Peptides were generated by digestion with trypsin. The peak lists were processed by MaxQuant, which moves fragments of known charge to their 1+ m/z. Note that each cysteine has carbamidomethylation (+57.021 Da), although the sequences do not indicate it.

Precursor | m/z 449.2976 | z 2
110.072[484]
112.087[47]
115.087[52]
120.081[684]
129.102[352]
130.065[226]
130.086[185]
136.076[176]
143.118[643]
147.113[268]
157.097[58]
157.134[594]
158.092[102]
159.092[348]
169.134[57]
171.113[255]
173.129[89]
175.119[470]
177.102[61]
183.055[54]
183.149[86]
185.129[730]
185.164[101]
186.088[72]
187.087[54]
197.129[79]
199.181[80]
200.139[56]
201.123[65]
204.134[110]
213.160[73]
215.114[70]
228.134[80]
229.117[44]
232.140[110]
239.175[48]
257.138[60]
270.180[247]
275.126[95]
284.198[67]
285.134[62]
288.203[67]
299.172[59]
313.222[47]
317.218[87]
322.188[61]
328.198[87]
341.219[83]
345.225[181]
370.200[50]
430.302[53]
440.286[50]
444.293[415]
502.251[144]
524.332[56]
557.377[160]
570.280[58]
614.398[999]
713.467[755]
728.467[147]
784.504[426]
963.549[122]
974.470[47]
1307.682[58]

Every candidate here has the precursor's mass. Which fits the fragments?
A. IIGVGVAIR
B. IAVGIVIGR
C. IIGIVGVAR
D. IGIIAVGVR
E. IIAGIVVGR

B; IAVGIVIGR. Compare the matched b and y ions: 6 for A, 11 for B, 5 for C, 5 for D and 3 for E.

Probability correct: 99%
Interpreted peaks:
112.087 → immonium R-17
129.102 → int(VG-28)
143.118 → int(AV-28)
157.097 → int(VG)
157.134 → a2
158.092 → y1-17
171.113 → int(AV)
175.119 → y1
185.129 → b2
185.164 → int(IV-28)
213.160 → int(IV)
215.114 → y2-17
228.134 → int(AVG)
232.140 → y2
270.180 → int(VGI)
284.198 → b3
313.222 → a4
328.198 → y3-17
341.219 → b4
345.225 → y3
444.293 → y4
557.377 → y5
614.398 → y6
713.467 → y7
784.504 → y8